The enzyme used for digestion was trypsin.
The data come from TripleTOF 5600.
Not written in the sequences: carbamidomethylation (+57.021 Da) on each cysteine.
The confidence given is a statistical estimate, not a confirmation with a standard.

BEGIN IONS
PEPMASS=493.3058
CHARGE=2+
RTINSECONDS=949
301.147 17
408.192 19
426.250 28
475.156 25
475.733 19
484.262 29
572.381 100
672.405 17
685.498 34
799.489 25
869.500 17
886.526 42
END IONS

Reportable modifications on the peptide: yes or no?
The answer is no.

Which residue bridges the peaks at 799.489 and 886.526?
The separation is 87.037, consistent with serine (S) at residue mass 87.032.

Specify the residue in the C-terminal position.
K (lysine).

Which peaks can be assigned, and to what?
y5 at 572.38; y7 +NL at 799.49; y8 +S at 886.53; b3 +VSN at 301.15; y8-NH3 at 869.50

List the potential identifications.
VSNLPTVKK, probability 0.99

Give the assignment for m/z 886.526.
Assignment for m/z 886.526: y8, i.e. the last 8 residues (SNLPTVKK), charge 1+.